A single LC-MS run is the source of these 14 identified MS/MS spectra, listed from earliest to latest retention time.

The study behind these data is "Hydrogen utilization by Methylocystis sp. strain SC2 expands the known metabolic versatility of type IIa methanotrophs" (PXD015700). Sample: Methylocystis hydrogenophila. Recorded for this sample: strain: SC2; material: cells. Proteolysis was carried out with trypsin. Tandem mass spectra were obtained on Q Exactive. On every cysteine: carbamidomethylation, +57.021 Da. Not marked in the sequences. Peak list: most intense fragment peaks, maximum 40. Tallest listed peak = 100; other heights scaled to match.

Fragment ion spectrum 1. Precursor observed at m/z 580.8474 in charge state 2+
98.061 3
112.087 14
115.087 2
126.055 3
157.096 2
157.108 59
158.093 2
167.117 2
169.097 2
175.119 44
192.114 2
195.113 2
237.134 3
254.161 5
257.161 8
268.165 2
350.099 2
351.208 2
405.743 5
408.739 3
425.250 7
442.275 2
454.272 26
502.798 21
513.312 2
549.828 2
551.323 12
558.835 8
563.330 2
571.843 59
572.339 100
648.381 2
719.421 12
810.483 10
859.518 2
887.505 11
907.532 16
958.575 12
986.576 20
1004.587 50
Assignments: 175.119 is y1 +R; 442.275 is y4 +PAV; 810.483 is y8; 405.743 is y8 2+; 907.532 is y9 +P; 454.272 is y9 2+; 1004.587 is y10 +P; 502.798 is y10 2+; 254.161 is b2 +RP; 351.208 is b3 +P; 719.421 is b7; 408.739 is b8 2+ +P; 887.505 is b9 +A; 986.576 is b10 +V; 157.108 is y1-H2O; 158.093 is y1-NH3; 257.161 is y2-NH3; 425.250 is y4-NH3; 237.134 is b2-NH3; 859.518 is a9; 958.575 is a10; 571.843 is precursor-H2O 2+; 572.339 is precursor-NH3 2+; 167.117 is internal-PP-CO; 169.097 is internal-PA; 195.113 is internal-PP; 268.165 is internal-PVA; 112.087 is imm R-NH3
Proposed sequence: RPPPVATPAVR
Conf.: 0.95
Backbone bonds with an ion: 7 of 10
Measured neutral mass: 1159.680 Da
Order taken from the database: P4-T7

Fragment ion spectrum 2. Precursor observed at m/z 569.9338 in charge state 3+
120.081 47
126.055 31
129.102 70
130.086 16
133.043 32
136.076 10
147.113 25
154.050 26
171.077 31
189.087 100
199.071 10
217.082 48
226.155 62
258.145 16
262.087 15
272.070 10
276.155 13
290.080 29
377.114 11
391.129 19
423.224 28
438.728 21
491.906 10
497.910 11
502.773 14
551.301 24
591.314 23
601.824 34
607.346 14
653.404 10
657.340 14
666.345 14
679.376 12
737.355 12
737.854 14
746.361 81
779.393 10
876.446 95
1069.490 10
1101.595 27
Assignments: 147.113 is y1 +K; 276.155 is y2 +E; 423.224 is y3 +F; 607.346 is y5 +AI; 779.393 is y7 +GD; 876.446 is y8 +P; 438.728 is y8 2+; 502.773 is y9 2+ +K; 1101.595 is y10 +P; 551.301 is y10 2+; 601.824 is y11 2+ +T; 666.345 is y12 2+ +E; 746.361 is y13 2+ +C; 497.910 is y13 3+; 217.082 is b2 +SE; 377.114 is b3 +C; 129.102 is y1-H2O; 130.086 is y1-NH3; 258.145 is y2-H2O; 657.340 is y12-H2O 2+; 737.355 is y13-H2O 2+; 737.854 is y13-NH3 2+; 199.071 is b2-H2O; 189.087 is a2; 226.155 is internal-PK; 262.087 is internal-EC-CO; 272.070 is internal-EC-H2O; 290.080 is internal-EC; 391.129 is internal-CET; 120.081 is imm F; 133.043 is imm C(cam)
Proposed sequence: SECETPKPGDAIFEK
Conf.: 0.99
Backbone bonds with an ion: 11 of 14
Measured neutral mass: 1706.780 Da
Order taken from the database: S1-E2, G9-D10, A11-I12

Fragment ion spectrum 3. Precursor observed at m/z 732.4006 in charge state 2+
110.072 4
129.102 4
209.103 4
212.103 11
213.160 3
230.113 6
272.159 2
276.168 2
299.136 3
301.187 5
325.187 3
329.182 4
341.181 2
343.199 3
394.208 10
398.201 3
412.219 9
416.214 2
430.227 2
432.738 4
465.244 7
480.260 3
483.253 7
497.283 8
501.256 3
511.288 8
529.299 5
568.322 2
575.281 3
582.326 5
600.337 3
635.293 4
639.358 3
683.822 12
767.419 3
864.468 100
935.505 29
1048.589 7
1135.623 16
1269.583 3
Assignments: 497.283 is y5; 568.322 is y6 +A; 639.358 is y7 +A; 767.419 is y9 +GA; 864.468 is y10 +P; 432.738 is y10 2+; 935.505 is y11 +A; 1048.589 is y12 +L; 1135.623 is y13 +S; 230.113 is b3 +ASA; 329.182 is b4 +V; 416.214 is b5 +S; 529.299 is b6 +L; 600.337 is b7 +A; 480.260 is y5-NH3; 212.103 is b3-H2O; 398.201 is b5-H2O; 511.288 is b6-H2O; 582.326 is b7-H2O; 301.187 is a4; 272.159 is internal-SLA; 465.244 is internal-PGAAAP
Proposed sequence: ASAVSLAPGAAAPGPAR
Conf.: 0.99
Backbone bonds with an ion: 9 of 16
Measured neutral mass: 1462.787 Da
Order taken from the database: A1-A3, G9-A10, P13-R17

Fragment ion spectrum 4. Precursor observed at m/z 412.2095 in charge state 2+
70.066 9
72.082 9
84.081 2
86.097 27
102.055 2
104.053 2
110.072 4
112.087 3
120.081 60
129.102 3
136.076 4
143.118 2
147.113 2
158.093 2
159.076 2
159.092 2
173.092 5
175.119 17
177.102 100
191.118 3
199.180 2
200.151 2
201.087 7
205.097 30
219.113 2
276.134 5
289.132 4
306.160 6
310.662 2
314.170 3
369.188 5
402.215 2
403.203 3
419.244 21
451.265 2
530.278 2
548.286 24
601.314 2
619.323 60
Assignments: 175.119 is y1 +R; 306.160 is y2 +M; 419.244 is y3 +L; 548.286 is y4 +E; 619.323 is y5 +A; 205.097 is b2 +GF; 276.134 is b3 +A; 158.093 is y1-NH3; 289.132 is y2-NH3; 402.215 is y3-NH3; 530.278 is y4-H2O; 601.314 is y5-H2O; 177.102 is a2; 403.203 is precursor-H2O 2+; 173.092 is internal-AE-CO; 191.118 is internal-FA-CO; 201.087 is internal-AE; 219.113 is internal-FA; 314.170 is internal-AEL; 86.097 is imm L/I; 102.055 is imm E; 104.053 is imm M; 112.087 is imm R-NH3; 120.081 is imm F
Proposed sequence: GFAELMR
Conf.: 0.99
Backbone bonds with an ion: 5 of 6
Measured neutral mass: 822.404 Da
Order taken from the database: G1-F2

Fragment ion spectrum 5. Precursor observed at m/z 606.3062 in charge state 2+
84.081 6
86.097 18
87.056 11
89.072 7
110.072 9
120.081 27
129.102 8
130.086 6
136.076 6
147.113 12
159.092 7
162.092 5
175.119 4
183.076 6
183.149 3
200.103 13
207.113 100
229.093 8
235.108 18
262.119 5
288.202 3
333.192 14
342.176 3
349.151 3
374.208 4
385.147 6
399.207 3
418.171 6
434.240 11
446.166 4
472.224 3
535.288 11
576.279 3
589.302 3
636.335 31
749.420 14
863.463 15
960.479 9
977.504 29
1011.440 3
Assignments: 147.113 is y1 +K; 333.192 is y2 +W; 434.240 is y3 +T; 535.288 is y4 +T; 636.335 is y5 +T; 749.420 is y6 +L; 863.463 is y7 +N; 977.504 is y8 +N; 235.108 is b2 +SF; 349.151 is b3 +N; 576.279 is b5 +NL; 129.102 is y1-H2O; 130.086 is y1-NH3; 960.479 is y8-NH3; 446.166 is b4-NH3; 207.113 is a2; 229.093 is internal-NN; 262.119 is internal-FN; 342.176 is internal-NNL; 84.081 is imm K-NH3; 86.097 is imm L/I; 87.056 is imm N; 120.081 is imm F; 159.092 is imm W
Proposed sequence: SFNNLTTTWK
Conf.: 0.99
Backbone bonds with an ion: 8 of 9
Measured neutral mass: 1210.598 Da
Order taken from the database: S1-F2

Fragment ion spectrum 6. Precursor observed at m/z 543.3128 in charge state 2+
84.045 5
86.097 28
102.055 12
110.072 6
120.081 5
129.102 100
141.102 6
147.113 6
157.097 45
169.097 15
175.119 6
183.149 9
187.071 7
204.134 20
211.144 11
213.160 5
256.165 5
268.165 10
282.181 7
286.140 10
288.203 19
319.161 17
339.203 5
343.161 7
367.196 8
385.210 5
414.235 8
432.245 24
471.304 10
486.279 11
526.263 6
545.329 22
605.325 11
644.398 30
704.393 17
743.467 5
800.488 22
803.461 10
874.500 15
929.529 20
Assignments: 147.113 is y1 +K; 204.134 is y2 +G; 319.161 is y3 +D; 432.245 is y4 +L; 545.329 is y5 +I; 644.398 is y6 +V; 743.467 is y7 +V; 800.488 is y8 +G; 929.529 is y9 +E; 157.097 is b2 +GV; 286.140 is b3 +E; 343.161 is b4 +G; 414.235 is y4-H2O; 129.102 is a2; 187.071 is internal-EG; 213.160 is internal-VI; 256.165 is internal-GVV; 385.210 is internal-VEGV; 84.045 is imm E-H2O; 86.097 is imm L/I; 102.055 is imm E
Proposed sequence: GVEGVVILDGK
Conf.: 0.99
Backbone bonds with an ion: 9 of 10
Measured neutral mass: 1084.611 Da
Order taken from the database: G1-V2
Likely interfering peptide: LPAVVTTDLR/2 at m/z 542.82, with 175.119 is y1; 211.144 is b2; 282.181 is b3; 288.203 is y2; 605.325 is y5; 704.393 is y6; 803.461 is y7; 874.500 is y8

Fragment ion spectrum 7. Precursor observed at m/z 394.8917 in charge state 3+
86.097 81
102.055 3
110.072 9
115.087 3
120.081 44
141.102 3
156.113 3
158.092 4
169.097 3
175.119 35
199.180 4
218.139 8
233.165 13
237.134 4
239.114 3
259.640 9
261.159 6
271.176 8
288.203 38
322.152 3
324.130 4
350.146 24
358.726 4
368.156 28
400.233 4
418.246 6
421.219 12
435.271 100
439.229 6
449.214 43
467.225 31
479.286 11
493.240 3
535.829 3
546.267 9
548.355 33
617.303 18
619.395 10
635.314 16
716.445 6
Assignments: 175.119 is y1 +R; 288.203 is y2 +L; 435.271 is y3 +F; 218.139 is y3 2+; 548.355 is y4 +L; 619.395 is y5 +A; 716.445 is y6 +P; 358.726 is y6 2+; 368.156 is b3 +ETH; 467.225 is b4 +V; 635.314 is b6 +PA; 158.092 is y1-NH3; 271.176 is y2-NH3; 418.246 is y3-NH3; 350.146 is b3-H2O; 449.214 is b4-H2O; 546.267 is b5-H2O; 617.303 is b6-H2O; 439.229 is b8-H2O 2+; 102.055 is a1; 141.102 is internal-PA-CO; 169.097 is internal-PA; 233.165 is internal-LF-CO; 237.134 is internal-HV; 239.114 is internal-TH; 261.159 is internal-LF; 86.097 is imm L/I; 110.072 is imm H; 120.081 is imm F
Proposed sequence: ETHVPALFLR
Conf.: 0.99
Backbone bonds with an ion: 7 of 9
Measured neutral mass: 1181.653 Da
Order taken from the database: E1-H3

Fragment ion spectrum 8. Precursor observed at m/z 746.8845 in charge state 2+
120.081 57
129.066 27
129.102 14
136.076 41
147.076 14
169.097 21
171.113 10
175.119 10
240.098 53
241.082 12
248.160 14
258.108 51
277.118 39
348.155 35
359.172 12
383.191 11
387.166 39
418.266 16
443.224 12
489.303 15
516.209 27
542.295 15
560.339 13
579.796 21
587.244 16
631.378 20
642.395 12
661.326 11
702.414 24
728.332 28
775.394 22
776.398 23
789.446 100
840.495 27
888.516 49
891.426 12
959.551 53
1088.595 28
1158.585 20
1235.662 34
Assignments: 248.160 is y2 +TK; 418.266 is y4 +AV; 489.303 is y5 +A; 560.339 is y6 +A; 631.378 is y7 +A; 702.414 is y8 +A; 789.446 is y9 +S; 888.516 is y10 +V; 959.551 is y11 +A; 1088.595 is y12 +E; 1235.662 is y13 +F; 258.108 is b2 +EQ; 129.102 is y1-H2O; 240.098 is b2-H2O; 241.082 is b2-NH3; 387.166 is b3-H2O; 516.209 is b4-H2O; 587.244 is b5-H2O; 171.113 is internal-AV; 277.118 is internal-FE; 348.155 is internal-FEA; 120.081 is imm F
Proposed sequence: EQFEAVSAAAAAVTK
Conf.: 0.99
Backbone bonds with an ion: 11 of 14
Measured neutral mass: 1491.754 Da
Order taken from the database: E1-Q2, A12-V13, T14-K15

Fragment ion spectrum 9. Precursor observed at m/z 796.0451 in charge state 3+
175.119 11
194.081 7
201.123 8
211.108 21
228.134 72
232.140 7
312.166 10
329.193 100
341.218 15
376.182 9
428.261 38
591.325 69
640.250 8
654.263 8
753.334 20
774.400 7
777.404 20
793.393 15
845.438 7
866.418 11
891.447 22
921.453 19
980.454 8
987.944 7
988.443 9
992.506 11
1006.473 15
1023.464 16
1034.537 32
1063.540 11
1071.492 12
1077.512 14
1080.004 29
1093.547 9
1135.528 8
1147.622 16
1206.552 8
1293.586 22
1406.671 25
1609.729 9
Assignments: 175.119 is y1 +R; 232.140 is y2 +G; 329.193 is y3 +P; 428.261 is y4 +V; 591.325 is y5 +Y; 777.404 is y6 +W; 891.447 is y7 +N; 1006.473 is y8 +D; 1077.512 is y9 +A; 1206.552 is y10 +E; 1293.586 is y11 +S; 1406.671 is y12 +L; 987.944 is y17 2+; 1023.464 is y18 2+ +A; 1080.004 is y19 2+ +L; 228.134 is b2 +VQ; 341.218 is b3 +L; 980.454 is b9; 1093.547 is b10 +L; 1609.729 is b15; 312.166 is y3-NH3; 1071.492 is y19-NH3 2+; 1135.528 is y20-NH3 2+; 211.108 is b2-NH3; 201.123 is internal-LS; 988.443 is y17 2+ M+1
Proposed sequence: VQLACGDHVLSEADNWYVPGR
Conf.: 0.99
Backbone bonds with an ion: 15 of 20
Measured neutral mass: 2385.113 Da
Order taken from the database: V1-Q2, C5-V9

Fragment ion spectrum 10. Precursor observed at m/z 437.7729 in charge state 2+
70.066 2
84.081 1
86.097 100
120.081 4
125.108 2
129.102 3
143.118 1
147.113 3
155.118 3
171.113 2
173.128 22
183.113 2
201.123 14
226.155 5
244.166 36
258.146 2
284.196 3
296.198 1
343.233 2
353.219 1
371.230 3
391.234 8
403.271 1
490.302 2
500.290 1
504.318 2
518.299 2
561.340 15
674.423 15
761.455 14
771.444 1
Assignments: 147.113 is y1 +K; 244.166 is y2 +P; 391.234 is y3 +F; 504.318 is y4 +L; 561.340 is y5 +G; 674.423 is y6 +L; 761.455 is y7 +S; 201.123 is b2 +LS; 371.230 is b4 +LG; 129.102 is y1-H2O; 226.155 is y2-H2O; 183.113 is b2-H2O; 296.198 is b3-H2O; 353.219 is b4-H2O; 173.128 is a2; 343.233 is a4; 143.118 is internal-LG-CO; 171.113 is internal-LG; 258.146 is internal-SLG; 284.196 is internal-LGL; 70.066 is imm P; 84.081 is imm K-NH3; 86.097 is imm L/I; 120.081 is imm F
Proposed sequence: LSLGLFPK
Conf.: 0.99
Backbone bonds with an ion: 7 of 7
Measured neutral mass: 873.531 Da
Order taken from the database: none

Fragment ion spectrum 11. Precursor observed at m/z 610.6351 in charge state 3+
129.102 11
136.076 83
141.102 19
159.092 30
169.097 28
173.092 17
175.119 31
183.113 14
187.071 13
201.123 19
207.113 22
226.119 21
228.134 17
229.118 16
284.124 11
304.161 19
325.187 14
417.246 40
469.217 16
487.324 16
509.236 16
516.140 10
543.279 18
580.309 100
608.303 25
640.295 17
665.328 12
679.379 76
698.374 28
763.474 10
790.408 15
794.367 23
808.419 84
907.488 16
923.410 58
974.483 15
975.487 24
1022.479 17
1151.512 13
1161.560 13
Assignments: 175.119 is y1 +R; 304.161 is y2 +E; 417.246 is y3 +L; 580.309 is y4 +Y; 679.379 is y5 +V; 808.419 is y6 +E; 907.488 is y7 +V; 284.124 is b3 +DPA; 509.236 is b5 +PQ; 608.303 is b6 +V; 665.328 is b7 +G; 794.367 is b8 +E; 923.410 is b9 +E; 1022.479 is b10 +V; 1151.512 is b11 +E; 790.408 is y6-H2O; 141.102 is internal-PA-CO; 169.097 is internal-PA; 187.071 is internal-GE; 201.123 is internal-EV-CO; 226.119 is internal-PQ; 228.134 is internal-QV; 229.118 is internal-EV; 325.187 is internal-PQV; 640.295 is internal-PQVGEE; 136.076 is imm Y
Proposed sequence: DPAPQVGEEVEVYLER
Conf.: 0.98
Backbone bonds with an ion: 12 of 15
Measured neutral mass: 1828.883 Da
Order taken from the database: D1-A3, P4-Q5

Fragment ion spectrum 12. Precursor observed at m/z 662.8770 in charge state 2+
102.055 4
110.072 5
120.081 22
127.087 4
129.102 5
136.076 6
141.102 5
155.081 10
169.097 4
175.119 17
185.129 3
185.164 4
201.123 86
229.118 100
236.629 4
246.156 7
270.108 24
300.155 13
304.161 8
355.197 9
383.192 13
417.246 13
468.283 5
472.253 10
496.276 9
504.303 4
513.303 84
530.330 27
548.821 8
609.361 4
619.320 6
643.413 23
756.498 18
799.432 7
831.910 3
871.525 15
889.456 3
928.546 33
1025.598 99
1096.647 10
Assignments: 175.119 is y1 +R; 304.161 is y2 +E; 417.246 is y3 +I; 530.330 is y4 +L; 643.413 is y5 +L; 756.498 is y6 +L; 871.525 is y7 +D; 928.546 is y8 +G; 1025.598 is y9 +P; 513.303 is y9 2+; 548.821 is y10 2+ +A; 229.118 is b2 +DL; 300.155 is b3 +A; 201.123 is a2; 127.087 is internal-PG-CO; 141.102 is internal-AP-CO; 155.081 is internal-PG; 169.097 is internal-AP; 185.129 is internal-LA; 270.108 is internal-PGD; 383.192 is internal-PGDL; 496.276 is internal-PGDLL; 609.361 is internal-PGDLLL; 102.055 is imm E
Proposed sequence: DLAPGDLLLIER
Conf.: 0.99
Backbone bonds with an ion: 10 of 11
Measured neutral mass: 1323.739 Da
Order taken from the database: D1-L2

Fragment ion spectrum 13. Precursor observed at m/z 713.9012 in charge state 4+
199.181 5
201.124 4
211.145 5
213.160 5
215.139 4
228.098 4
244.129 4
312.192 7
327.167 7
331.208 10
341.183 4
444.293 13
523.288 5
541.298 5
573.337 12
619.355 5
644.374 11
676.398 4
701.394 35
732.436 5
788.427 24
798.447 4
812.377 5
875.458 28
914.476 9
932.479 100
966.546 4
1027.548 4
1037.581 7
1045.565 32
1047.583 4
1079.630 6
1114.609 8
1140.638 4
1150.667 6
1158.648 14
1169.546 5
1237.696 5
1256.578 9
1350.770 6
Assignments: 331.208 is y3 +GVR; 444.293 is y4 +L; 573.337 is y5 +E; 644.374 is y6 +A; 701.394 is y7 +G; 788.427 is y8 +S; 875.458 is y9 +S; 932.479 is y10 +G; 1045.565 is y11 +I; 523.288 is y11 2+; 1158.648 is y12 +L; 244.129 is b3 +VGS; 798.447 is b15 2+; 1140.638 is b23 2+; 914.476 is y10-H2O; 1027.548 is y11-H2O; 327.167 is b4-H2O; 541.298 is b6-H2O; 201.124 is internal-TV; 213.160 is internal-IV; 215.139 is internal-TL
Proposed sequence: VGSTLTVAPHIYKDIVLIGSSGAELGVR
Conf.: 0.90
Backbone bonds with an ion: 12 of 27
Measured neutral mass: 2851.576 Da
Order taken from the database: V1-S3, T4-I15, G26-R28

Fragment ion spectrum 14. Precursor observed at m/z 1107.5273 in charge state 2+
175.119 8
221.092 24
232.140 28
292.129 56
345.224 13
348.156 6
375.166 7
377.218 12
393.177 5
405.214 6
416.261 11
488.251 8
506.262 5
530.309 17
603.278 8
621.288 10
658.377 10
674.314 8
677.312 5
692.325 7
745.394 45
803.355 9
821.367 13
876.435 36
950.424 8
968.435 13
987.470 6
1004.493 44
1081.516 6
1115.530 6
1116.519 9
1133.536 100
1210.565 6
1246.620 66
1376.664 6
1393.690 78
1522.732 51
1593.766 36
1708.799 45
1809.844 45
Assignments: 175.119 is y1 +R; 232.140 is y2 +G; 345.224 is y3 +L; 416.261 is y4 +A; 530.309 is y5 +N; 745.394 is y7 +SQ; 876.435 is y8 +M; 1004.493 is y9 +Q; 1133.536 is y10 +E; 1246.620 is y11 +I; 1393.690 is y12 +F; 1522.732 is y13 +E; 1593.766 is y14 +A; 1708.799 is y15 +D; 1809.844 is y16 +T; 221.092 is b2 +YG; 292.129 is b3 +A; 405.214 is b4 +L; 506.262 is b5 +T; 621.288 is b6 +D; 692.325 is b7 +A; 821.367 is b8 +E; 968.435 is b9 +F; 1081.516 is b10 +I; 1210.565 is b11 +E; 987.470 is y9-NH3; 1115.530 is y10-H2O; 1116.519 is y10-NH3; 1376.664 is y12-NH3; 488.251 is b5-H2O; 603.278 is b6-H2O; 674.314 is b7-H2O; 803.355 is b8-H2O; 950.424 is b9-H2O; 377.218 is a4; 348.156 is internal-AEF
Proposed sequence: YGALTDAEFIEQMSQNALGR
Conf.: 0.99
Backbone bonds with an ion: 17 of 19
Measured neutral mass: 2213.040 Da
Order taken from the database: Y1-G2, S14-Q15